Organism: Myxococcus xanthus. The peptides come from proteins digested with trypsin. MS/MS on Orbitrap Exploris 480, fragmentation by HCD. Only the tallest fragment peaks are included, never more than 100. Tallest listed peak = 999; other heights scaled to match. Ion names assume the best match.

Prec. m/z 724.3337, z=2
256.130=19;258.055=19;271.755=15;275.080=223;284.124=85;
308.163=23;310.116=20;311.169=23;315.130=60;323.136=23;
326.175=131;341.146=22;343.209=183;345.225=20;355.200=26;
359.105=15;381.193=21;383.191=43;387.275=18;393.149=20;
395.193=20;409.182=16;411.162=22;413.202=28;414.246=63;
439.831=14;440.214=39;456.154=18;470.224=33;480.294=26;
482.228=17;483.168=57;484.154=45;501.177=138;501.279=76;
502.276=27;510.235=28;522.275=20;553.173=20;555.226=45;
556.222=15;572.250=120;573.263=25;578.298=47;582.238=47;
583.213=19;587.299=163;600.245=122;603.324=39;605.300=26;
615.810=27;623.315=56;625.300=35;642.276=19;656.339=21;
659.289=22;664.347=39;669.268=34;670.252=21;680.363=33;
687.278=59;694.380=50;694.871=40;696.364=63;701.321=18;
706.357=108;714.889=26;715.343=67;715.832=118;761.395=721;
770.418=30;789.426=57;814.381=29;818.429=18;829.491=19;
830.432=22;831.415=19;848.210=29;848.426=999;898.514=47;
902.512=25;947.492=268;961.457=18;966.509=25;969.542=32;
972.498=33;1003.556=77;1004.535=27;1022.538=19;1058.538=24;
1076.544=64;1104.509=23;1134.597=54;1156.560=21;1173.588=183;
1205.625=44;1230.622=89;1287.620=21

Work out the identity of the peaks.
343.21	y(3) +PAR
414.25	y(4) +A
501.28	y(5) +S
664.35	y(6) +Y
761.40	y(7) +P
848.43	y(8) +S
947.49	y(9) +V
1076.54	y(10) +E
1173.59	y(11) +P
587.30	y(11) 2+
1230.62	y(12) +G
615.81	y(12) 2+
275.08	b(3) +C[Carbamidomethyl]GG
501.18	b(5) +PE
600.25	b(6) +V
687.28	b(7) +S
1156.56	y(11)-NH3
578.30	y(11)-H2O 2+
483.17	b(5)-H2O
582.24	b(6)-H2O
669.27	b(7)-H2O
572.25	a(6)
256.13	int(SAP)
284.12	int(GPE)
341.15	int(GGPE)
383.19	int(GPEV)
413.20	int(PEVS)

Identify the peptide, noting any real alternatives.
C[Carbamidomethyl]GGPEVSPYSAPAR (high)

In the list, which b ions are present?
b3, b5, b6 and b7.